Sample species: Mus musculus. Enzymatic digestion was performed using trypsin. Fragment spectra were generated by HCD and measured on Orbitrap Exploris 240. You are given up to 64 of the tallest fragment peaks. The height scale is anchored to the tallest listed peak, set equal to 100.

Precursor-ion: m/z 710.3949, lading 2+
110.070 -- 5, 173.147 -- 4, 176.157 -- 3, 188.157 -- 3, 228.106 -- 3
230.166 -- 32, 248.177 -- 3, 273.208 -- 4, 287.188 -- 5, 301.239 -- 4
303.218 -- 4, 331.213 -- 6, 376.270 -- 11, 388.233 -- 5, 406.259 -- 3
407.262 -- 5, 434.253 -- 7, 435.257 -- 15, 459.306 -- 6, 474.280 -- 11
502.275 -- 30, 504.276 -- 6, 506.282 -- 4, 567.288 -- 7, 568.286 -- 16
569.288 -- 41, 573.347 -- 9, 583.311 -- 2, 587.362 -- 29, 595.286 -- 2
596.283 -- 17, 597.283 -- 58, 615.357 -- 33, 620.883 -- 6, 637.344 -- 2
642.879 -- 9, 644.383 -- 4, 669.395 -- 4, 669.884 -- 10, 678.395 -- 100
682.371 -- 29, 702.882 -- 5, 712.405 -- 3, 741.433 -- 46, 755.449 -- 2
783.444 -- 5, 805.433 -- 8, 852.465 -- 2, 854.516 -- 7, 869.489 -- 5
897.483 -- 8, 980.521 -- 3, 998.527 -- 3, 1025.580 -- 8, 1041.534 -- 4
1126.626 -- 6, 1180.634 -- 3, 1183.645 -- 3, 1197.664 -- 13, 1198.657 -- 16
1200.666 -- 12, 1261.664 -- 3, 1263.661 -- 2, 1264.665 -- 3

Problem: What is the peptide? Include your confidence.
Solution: (+229.16)-TGNLPANM(+15.99)K(+229.16)
Confidence: confident

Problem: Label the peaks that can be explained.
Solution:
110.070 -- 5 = unknown, 173.147 -- 4 = unknown, 176.157 -- 3 = unknown, 188.157 -- 3 = unknown, 228.106 -- 3 = unknown
230.166 -- 32 = whole tag, 248.177 -- 3 = unknown, 273.208 -- 4 = unknown, 287.188 -- 5 = unknown, 301.239 -- 4 = unknown
303.218 -- 4 = a1, 331.213 -- 6 = b1, 376.270 -- 11 = y1, 388.233 -- 5 = b2, 406.259 -- 3 = unknown
407.262 -- 5 = unknown, 434.253 -- 7 = unknown, 435.257 -- 15 = unknown, 459.306 -- 6 = y2-CH4SO, 474.280 -- 11 = a3
502.275 -- 30 = b3, 504.276 -- 6 = unknown, 506.282 -- 4 = unknown, 567.288 -- 7 = unknown, 568.286 -- 16 = unknown
569.288 -- 41 = unknown, 573.347 -- 9 = y3-CH4SO, 583.311 -- 2 = unknown, 587.362 -- 29 = a4, 595.286 -- 2 = unknown
596.283 -- 17 = unknown, 597.283 -- 58 = unknown, 615.357 -- 33 = b4, 620.883 -- 6 = unknown, 637.344 -- 2 = y3
642.879 -- 9 = unknown, 644.383 -- 4 = y4-CH4SO, 669.395 -- 4 = unknown, 669.884 -- 10 = unknown, 678.395 -- 100 = precursor-CH4SO 2+
682.371 -- 29 = unknown, 702.882 -- 5 = unknown, 712.405 -- 3 = b5, 741.433 -- 46 = y5-CH4SO, 755.449 -- 2 = a6
783.444 -- 5 = b6, 805.433 -- 8 = y5, 852.465 -- 2 = unknown, 854.516 -- 7 = y6-CH4SO, 869.489 -- 5 = a7
897.483 -- 8 = b7, 980.521 -- 3 = b8-CH4SO, 998.527 -- 3 = unknown, 1025.580 -- 8 = y8-CH4SO, 1041.534 -- 4 = unknown
1126.626 -- 6 = unknown, 1180.634 -- 3 = unknown, 1183.645 -- 3 = unknown, 1197.664 -- 13 = unknown, 1198.657 -- 16 = unknown
1200.666 -- 12 = unknown, 1261.664 -- 3 = unknown, 1263.661 -- 2 = unknown, 1264.665 -- 3 = unknown

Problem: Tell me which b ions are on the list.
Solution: b1, b2, b3, b4, b5, b6 and b7.

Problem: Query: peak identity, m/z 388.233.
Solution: m/z 388.233 corresponds to b2, i.e. the first 2 residues (TG), charge 1+.